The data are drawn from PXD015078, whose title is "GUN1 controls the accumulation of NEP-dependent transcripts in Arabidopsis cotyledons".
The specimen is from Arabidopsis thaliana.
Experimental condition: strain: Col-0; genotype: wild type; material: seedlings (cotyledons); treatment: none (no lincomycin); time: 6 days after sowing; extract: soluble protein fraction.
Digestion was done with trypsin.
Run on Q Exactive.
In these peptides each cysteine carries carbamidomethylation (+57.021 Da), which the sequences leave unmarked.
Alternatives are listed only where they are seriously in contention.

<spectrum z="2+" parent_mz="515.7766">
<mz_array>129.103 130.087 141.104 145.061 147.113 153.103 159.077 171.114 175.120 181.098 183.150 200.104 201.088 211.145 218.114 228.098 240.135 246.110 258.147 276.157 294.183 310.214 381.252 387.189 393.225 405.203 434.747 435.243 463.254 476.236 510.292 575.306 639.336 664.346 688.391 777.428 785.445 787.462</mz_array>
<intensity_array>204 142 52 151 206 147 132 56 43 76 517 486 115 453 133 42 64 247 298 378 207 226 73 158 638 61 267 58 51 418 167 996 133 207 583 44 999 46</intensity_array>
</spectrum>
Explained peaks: 147.113 y1 +K, 276.157 y2 +E, 405.203 y3 +E, 476.236 y4 +A, 575.306 y5 +V, 688.391 y6 +L, 785.445 y7 +P, 393.225 y7^2, 145.061 b2 +SG, 246.110 b3 +T, 129.103 y1-H2O, 130.087 y1-NH3, 258.147 y2-H2O, 387.189 y3-H2O, 434.747 y8-H2O^2, 463.254 y9-H2O^2, 228.098 b3-H2O, 218.114 a3, 159.077 internal GT, 171.114 internal VA, 183.150 internal PL-CO, 201.088 internal AE, 211.145 internal PL, 310.214 internal PLV, 381.252 internal PLVA, 510.292 internal PLVAE, 639.336 internal PLVAEE
Hits:
1. SGTPLVAEEK (0.99)
Formula: C44H75N11O17; Theoretical neutral mass: 1029.5342 Da; Explained intensity: 85%; Cleavages seen: 8 of 9